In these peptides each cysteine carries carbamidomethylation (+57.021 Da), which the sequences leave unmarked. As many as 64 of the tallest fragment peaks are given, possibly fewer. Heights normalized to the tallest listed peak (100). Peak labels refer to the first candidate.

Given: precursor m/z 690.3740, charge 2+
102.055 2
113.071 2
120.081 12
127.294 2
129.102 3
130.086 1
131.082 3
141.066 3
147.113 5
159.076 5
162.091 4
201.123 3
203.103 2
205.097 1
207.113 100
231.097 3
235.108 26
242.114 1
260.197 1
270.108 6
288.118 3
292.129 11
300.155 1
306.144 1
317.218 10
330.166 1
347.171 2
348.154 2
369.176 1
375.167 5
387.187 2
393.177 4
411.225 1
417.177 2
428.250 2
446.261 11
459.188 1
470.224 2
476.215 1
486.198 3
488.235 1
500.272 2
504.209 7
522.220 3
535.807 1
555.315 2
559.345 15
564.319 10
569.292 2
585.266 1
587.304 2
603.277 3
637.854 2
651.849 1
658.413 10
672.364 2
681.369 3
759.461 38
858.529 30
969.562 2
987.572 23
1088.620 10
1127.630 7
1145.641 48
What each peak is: {"147.11": "y1 +K", "260.20": "y2 +L", "317.22": "y3 +G", "446.26": "y4 +E", "559.35": "y5 +I", "658.41": "y6 +V", "759.46": "y7 +T", "858.53": "y8 +V", "987.57": "y9 +E", "1088.62": "y10 +T", "1145.64": "y11 +G", "235.11": "b2 +SF", "292.13": "b3 +G", "393.18": "b4 +T", "522.22": "b5 +E", "129.10": "y1-H2O", "130.09": "y1-NH3", "428.25": "y4-H2O", "969.56": "y9-H2O", "535.81": "y10-H2O++", "1127.63": "y11-H2O", "564.32": "y11-H2O++", "637.85": "y12-H2O++", "375.17": "b4-H2O", "504.21": "b5-H2O", "603.28": "b6-H2O", "207.11": "a2", "681.37": "precursor-H2O++", "131.08": "int. GT-CO", "141.07": "int. GT-H2O", "159.08": "int. GT", "201.12": "int. VT", "203.10": "int. TE-CO", "205.10": "int. FG", "231.10": "int. TE", "270.11": "int. GTE-H2O", "288.12": "int. GTE", "300.16": "int. IEG", "306.14": "int. FGT", "330.17": "int. TEV", "387.19": "int. GTEV", "102.06": "imm E", "120.08": "imm F"}
Matches:
#1 SFGTEVTVIEGLK (prob. 99%)
PTMs: none; Calculated mass: 1378.7344 Da; Error: -0.7 ppm; Explained intensity: 92%; Protein: Dihydrolipoyl dehydrogenase (lpdA, D6AXU6); Protein positions: 193-205; Protein's organism: Streptomyces albidoflavus

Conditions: The digest was prepared with trypsin. Setup: Orbitrap Exploris 480, HCD.